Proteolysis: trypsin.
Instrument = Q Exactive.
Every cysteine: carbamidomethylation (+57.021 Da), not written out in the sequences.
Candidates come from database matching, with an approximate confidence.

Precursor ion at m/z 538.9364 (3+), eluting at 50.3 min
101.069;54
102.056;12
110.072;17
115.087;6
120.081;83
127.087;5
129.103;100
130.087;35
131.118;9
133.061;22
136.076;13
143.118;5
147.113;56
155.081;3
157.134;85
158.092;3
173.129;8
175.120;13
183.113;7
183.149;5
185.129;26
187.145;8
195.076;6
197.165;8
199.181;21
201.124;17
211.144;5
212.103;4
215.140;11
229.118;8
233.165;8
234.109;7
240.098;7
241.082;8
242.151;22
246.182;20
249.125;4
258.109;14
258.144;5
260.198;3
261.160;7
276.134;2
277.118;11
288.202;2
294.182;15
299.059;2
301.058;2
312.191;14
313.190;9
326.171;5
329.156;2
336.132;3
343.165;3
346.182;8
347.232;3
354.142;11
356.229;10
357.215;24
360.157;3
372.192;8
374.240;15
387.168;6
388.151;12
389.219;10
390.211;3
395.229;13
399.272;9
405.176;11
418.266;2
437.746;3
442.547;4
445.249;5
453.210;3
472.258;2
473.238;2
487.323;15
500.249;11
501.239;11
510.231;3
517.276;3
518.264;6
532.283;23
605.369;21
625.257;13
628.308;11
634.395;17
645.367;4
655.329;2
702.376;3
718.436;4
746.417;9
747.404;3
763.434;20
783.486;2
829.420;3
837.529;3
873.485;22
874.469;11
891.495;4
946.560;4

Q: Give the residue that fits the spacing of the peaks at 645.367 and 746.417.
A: The step is 101.050; threonine (T) has residue mass 101.048 and matches it.

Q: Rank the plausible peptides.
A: DTHVGDPFTLSVGNR [0.99]

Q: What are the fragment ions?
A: {"y1": 175.120, "y3": 346.182, "y4": 445.249, "y5": 532.283, "y6": 645.367, "y7": 746.417, "b3": 354.142, "b4": 453.210, "b5": 510.231, "b6": 625.257, "y1-NH3": 158.092, "y3-NH3": 329.156, "b3-H2O": 336.132, "immonium H": 110.072, "immonium F": 120.081}
Likely also present: ALQEFLQVK, charge 2, m/z 538.31; its peaks: y1 147.113, b2 185.129, y2 246.182, b3 313.190, y3 374.240, y4 487.323, y5 634.395, y6 763.434, y7 891.495